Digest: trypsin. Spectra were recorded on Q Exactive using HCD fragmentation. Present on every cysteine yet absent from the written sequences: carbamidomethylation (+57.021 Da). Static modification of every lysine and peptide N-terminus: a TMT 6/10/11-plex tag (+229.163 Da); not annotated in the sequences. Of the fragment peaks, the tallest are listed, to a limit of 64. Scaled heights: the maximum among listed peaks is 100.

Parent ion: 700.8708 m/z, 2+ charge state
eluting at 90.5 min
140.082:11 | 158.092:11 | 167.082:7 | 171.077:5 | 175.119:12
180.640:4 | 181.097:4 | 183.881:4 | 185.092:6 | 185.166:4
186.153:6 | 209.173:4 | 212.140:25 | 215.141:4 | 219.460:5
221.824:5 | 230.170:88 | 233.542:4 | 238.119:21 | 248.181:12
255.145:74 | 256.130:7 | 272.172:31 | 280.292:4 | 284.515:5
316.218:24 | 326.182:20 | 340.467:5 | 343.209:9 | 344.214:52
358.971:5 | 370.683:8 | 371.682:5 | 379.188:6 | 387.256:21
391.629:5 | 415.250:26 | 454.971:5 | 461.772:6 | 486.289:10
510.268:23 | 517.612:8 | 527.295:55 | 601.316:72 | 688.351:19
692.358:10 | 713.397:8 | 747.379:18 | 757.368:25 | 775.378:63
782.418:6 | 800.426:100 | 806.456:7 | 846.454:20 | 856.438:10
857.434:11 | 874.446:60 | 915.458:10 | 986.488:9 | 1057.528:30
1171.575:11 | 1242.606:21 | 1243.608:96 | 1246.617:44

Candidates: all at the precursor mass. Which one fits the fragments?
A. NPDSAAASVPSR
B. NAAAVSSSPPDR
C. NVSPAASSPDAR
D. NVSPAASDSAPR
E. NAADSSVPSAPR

Candidate E. b and y ions with a match: 4 for A, 7 for B, 3 for C, 5 for D and 16 for E.

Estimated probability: 0.99
Peak identities: 158.09 y1-NH3 | 167.08 internal PS-H2O | 175.12 y1 | 185.09 internal PS | 230.17 cleaved tag | 238.12 internal PSA-H2O | 255.15 y2-NH3 | 256.13 internal PSA | 272.17 y2 | 316.22 a1 | 326.18 y3-NH3 | 343.21 y3 | 344.21 b1 | 387.26 a2 | 415.25 b2 | 486.29 b3 | 510.27 y5-NH3 | 527.30 y5 | 601.32 b4 | 688.35 b5 | 692.36 precursor-NH3^2 | 713.40 y7 | 747.38 a6 | 757.37 b6-H2O | 775.38 b6 | 782.42 y8-H2O | 800.43 y8 | 846.45 a7 | 856.44 b7-H2O | 874.45 b7 | 915.46 y9 | 986.49 y10 | 1057.53 y11